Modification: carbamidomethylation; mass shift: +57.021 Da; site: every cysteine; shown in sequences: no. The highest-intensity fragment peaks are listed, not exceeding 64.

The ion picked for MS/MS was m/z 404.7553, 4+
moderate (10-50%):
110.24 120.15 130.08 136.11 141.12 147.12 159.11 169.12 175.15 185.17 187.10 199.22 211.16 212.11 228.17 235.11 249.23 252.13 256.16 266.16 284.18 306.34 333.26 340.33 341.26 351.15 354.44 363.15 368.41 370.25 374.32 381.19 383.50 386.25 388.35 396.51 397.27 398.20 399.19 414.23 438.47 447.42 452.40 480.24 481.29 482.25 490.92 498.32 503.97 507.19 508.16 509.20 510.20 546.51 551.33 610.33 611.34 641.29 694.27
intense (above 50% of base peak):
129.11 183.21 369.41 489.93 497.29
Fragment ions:
147.12	y1+ +K
284.18	y2+ +H
398.20	y3+ +N
497.29	y4+ +V
610.33	y5+ +L
256.16	b2+ +RV
369.41	b3+ +I
185.17	b3++
354.44	b6++ +KPL
447.42	b8++ +EG
503.97	b9++ +L
266.16	y2-H2O+
381.19	y3-NH3+
228.17	a2+
341.26	a3+
129.11	a1+ or y1-H2O+
249.23	b4++ or y4++
480.24	y4-NH3+ or b4-NH3+
370.25	b3+ M+1
399.19	y3+ M+1
498.32	y4+ M+1
Top candidate: RVIKPLEGLLVNHK
P(correct): 99%
Molecular formula: C74H130N22O18
Calculated monoisotopic mass: 1614.9933 Da
Bonds covered: 9 of 13
Neutral mass: 1614.992 Da
Order not shown by the fragments: R1-V2, K4-L6, E7-G8

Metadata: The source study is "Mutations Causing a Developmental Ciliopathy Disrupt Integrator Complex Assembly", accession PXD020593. Species listed for the study: Drosophila melanogaster and Homo sapiens. Experimental condition: strain: S2. The proteins had been digested by trypsin. Which instrument? Orbitrap Fusion. Fragments were measured at unit resolution, so match them within 0.5 m/z.